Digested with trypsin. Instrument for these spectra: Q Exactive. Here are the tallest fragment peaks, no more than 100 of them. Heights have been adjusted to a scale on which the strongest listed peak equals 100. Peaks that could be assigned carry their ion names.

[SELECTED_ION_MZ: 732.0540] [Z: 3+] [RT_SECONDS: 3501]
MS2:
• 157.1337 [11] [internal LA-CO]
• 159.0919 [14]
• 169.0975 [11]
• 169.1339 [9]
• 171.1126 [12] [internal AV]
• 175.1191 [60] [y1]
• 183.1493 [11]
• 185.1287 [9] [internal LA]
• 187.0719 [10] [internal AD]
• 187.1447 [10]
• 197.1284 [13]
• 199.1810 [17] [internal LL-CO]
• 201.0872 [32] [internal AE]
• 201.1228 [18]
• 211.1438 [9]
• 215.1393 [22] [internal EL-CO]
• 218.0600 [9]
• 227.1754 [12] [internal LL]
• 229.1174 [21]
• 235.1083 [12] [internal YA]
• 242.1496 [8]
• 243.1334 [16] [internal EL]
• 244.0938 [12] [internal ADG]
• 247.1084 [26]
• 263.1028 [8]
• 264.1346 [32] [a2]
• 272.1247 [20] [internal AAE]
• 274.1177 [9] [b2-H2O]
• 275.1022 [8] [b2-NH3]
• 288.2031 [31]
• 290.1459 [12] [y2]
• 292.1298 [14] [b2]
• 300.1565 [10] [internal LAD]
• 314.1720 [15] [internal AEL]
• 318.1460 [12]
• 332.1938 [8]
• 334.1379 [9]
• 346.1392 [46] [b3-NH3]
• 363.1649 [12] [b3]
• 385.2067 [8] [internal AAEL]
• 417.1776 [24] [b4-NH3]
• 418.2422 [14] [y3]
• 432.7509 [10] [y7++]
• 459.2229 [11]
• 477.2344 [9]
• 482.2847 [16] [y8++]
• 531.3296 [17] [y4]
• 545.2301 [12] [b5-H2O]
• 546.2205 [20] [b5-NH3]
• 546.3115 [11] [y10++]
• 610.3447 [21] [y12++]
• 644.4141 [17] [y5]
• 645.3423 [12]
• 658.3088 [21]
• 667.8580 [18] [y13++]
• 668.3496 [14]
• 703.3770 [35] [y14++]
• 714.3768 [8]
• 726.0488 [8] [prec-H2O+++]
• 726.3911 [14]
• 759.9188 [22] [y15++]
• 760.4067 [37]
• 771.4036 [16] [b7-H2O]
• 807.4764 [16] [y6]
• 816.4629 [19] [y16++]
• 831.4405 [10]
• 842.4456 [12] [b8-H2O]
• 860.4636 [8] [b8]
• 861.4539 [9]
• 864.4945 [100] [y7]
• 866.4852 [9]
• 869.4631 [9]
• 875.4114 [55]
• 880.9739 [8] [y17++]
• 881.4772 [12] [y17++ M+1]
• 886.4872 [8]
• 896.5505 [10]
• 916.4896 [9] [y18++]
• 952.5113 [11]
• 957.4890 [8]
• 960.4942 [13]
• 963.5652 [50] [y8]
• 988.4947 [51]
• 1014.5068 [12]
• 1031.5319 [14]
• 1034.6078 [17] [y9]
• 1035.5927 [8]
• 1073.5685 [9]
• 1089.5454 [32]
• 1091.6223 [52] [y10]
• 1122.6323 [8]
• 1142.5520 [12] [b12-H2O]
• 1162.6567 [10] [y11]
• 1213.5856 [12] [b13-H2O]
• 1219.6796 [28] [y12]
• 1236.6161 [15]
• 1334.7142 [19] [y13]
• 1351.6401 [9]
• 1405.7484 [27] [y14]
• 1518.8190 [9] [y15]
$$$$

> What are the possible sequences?
QYAAELLADGAGAVGYLLKDR
Match probability: 99%
Alternatives: none
Apparently also in the isolation window: LDFTLDDIEDLR (2+, m/z 732.87): 229.1174 (b2), 288.2031 (y2), 477.2344 (b4), 875.4114 (y7), 988.4947 (y8), 1089.5454 (y9), 1236.6161 (y10), 1351.6401 (y11)